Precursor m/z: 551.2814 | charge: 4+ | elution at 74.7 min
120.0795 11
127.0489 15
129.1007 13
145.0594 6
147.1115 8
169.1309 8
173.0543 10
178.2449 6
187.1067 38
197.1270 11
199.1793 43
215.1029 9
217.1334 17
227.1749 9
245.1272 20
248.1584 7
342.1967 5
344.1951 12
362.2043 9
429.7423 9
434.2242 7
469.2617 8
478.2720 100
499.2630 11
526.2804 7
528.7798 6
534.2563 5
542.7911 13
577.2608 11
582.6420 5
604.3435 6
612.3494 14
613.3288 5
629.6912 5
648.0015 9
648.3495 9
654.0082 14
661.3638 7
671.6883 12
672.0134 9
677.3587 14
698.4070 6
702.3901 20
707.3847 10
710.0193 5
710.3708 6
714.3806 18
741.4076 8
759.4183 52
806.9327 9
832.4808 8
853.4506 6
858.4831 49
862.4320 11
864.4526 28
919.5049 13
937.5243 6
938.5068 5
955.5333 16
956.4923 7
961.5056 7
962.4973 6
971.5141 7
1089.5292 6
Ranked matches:
1. GDGSDQTKPLFHSAILETSAK (highly likely)
Intensity explained: 13%
Cleavages seen: 7 of 20
Neutral mass: 2201.096 Da
Residues whose order the peaks leave open: G1-D2, G3-K8, P9-F11, A14-I15, L16-A20
Explained peaks: 120.0795 is immonium F; 129.1007 is y1-18; 145.0594 is a2; 147.1115 is y1; 173.0543 is b2; 528.7798 is y10^2+; 648.3495 is y6; 677.3587 is y19^3+; 707.3847 is y13^2+; 832.4808 is y8; 919.5049 is y9
Further peaks fit a co-eluting peptide: FPVFIHSQK [z=2] - 245.1272 is b2; 344.1951 is b3; 604.3435 is b5; 741.4076 is b6; 955.5333 is y8; 956.4923 is b8

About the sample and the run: Yeast (Saccharomyces cerevisiae) strains expressing HA-tagged Tom40 or a Tom40-18 variant were compared with a pdr5-deletion strain carrying the empty p426-ADH vector, four replicates each. The design likely probes proteins associated with the mitochondrial outer membrane translocase Tom40. Experimental condition: organism: Saccharomyces cerevisiae. The protease used was trypsin. For these spectra the fragmentation method was HCD.